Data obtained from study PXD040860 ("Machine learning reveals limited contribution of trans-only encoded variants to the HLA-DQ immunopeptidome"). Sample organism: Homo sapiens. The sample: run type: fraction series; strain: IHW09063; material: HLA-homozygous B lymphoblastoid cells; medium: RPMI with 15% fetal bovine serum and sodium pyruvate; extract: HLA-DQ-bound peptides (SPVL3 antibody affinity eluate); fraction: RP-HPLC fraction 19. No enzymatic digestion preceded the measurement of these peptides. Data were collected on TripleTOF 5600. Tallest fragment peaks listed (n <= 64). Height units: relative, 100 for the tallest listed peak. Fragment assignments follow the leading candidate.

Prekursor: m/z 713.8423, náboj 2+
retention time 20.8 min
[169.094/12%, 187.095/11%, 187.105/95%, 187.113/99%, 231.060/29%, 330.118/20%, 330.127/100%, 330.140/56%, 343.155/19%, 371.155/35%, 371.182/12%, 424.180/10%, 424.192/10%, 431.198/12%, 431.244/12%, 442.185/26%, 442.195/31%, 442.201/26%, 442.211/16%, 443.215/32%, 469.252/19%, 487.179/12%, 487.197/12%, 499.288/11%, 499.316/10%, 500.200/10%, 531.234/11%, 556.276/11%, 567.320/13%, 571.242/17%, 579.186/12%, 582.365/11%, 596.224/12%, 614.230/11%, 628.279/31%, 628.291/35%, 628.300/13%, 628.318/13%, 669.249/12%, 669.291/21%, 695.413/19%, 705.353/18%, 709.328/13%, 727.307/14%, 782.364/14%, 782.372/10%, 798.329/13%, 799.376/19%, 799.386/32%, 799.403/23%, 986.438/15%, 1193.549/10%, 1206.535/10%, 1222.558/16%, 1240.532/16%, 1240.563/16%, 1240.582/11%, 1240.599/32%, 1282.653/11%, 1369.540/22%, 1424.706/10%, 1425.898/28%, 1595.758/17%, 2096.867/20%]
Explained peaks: y2+ 187.105, y6+ 531.234, y7+ 628.291, b2+ 231.060, b3+ 330.127, b4+ 443.215, b5+ 556.276, b7+ 799.386, b12+ 1240.563, y2-H2O+ 169.094, b7-NH3+ 782.364, b12-H2O+ 1222.558, prec-NH3++ 705.353, int PSAD 371.155, int PSADA 442.195
Top hit: DDVILNEPSADAPA
Probability: 0.99
PTMs: none; Elemental formula: C60H95N15O25; Precursor error: +5.4 ppm; Bonds covered: 7 of 13; Organism: Homo sapiens; Precursor neutral mass: 1425.670 Da